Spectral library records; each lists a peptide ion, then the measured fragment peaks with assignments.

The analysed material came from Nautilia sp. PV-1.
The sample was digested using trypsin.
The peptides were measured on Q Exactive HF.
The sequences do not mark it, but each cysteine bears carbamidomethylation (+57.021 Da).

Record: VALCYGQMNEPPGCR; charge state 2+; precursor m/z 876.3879
112.262	0.06
139.516	0.06
171.112	0.12 b2
185.115	0.08
214.453	0.70
214.466	0.17
274.121	0.06 int(LC)
409.854	0.07
489.223	0.09 y4
586.276	1.00 y5
625.151	0.06
715.317	0.07 y6
829.362	0.24 y7
960.400	0.25 y8
1053.467	0.09
1145.483	0.44 y10
1308.543	0.34 y11
1468.562	0.18 y12
Conf.: 99%

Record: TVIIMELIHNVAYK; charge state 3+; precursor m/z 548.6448
101.071	0.06
128.107	0.07
129.102	0.09 y1-H2O
130.086	0.05 y1-NH3
136.075	0.07 imm. Y
147.112	0.11 y1
169.133	0.05
173.128	1.00 a2
199.180	0.31 int(II-CO)
201.123	0.36 b2
217.136	0.07 int(IM-CO)
227.175	0.18 int(II)
233.095	0.02 int(ME-CO)
245.131	0.05 int(IM)
261.090	0.11 int(ME)
310.177	0.07 y2
314.206	0.05 b3
366.194	0.02 y6^2
374.174	0.17 int(IME)
381.212	0.05 y3
422.211	0.02 int(HNVA)
479.274	0.03 y8^2
487.258	0.08 int(IIME)
534.793	0.02 y9-H2O^2
535.294	0.04
543.801	0.06 y9^2
585.278	0.02
594.324	0.11 y5
600.339	0.02
609.319	0.16 y10^2
665.858	0.06 y11^2
722.403	0.06 y12^2
731.382	0.24 y6
738.357	0.02
844.466	0.12 y7
908.463	0.06
957.550	0.09 y8
1071.515	0.02
1086.588	0.12 y9
1217.631	0.16 y10
Conf.: 99%